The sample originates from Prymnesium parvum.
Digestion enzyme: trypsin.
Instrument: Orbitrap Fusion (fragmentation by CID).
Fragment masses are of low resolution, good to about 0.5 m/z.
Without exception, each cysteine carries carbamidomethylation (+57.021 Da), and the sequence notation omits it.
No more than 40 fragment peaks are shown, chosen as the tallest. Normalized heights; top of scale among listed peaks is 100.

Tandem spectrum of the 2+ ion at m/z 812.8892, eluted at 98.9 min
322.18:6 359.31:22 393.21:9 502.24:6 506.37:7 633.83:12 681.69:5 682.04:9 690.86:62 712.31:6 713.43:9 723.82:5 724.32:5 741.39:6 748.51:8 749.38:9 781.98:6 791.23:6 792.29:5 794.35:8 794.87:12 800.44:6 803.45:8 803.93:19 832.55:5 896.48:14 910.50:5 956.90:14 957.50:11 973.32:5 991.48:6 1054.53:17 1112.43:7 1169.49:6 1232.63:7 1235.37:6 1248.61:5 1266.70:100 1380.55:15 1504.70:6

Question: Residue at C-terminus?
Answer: R = arginine.

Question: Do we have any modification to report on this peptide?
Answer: None to report.

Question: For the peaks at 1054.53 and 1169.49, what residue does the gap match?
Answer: gap=114.96; residue=aspartate (D); residue mass=115.03

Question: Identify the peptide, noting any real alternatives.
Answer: MINPDGTFNELAFR
Match confidence: firm

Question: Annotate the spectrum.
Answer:
y2+ 322.18
b3+ 359.31
y3+ 393.21
y4+ 506.37
y11++ 633.83
y12-H2O++ 682.04
y12++ 690.86
b7-NH3+ 712.31
y6+ 749.38
parent-H2O++ 803.93
y7+ 896.48
b9-NH3+ 973.32
y9+ 1054.53
y10+ 1169.49
b11+ 1232.63
y11-H2O+ 1248.61
y11+ 1266.70
y12+ 1380.55

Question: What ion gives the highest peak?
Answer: The peak at m/z 1266.70 is the ion y11+, which here means the last 11 residues (PDGTFNELAFR), charge 1+.

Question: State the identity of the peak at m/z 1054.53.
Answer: Ion: y9+. m/z: 1054.53. Corresponds to the last 9 residues (GTFNELAFR), charge 1+.

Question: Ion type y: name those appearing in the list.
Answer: y2, y3, y4, y6, y7, y9, y10, y11 and y12.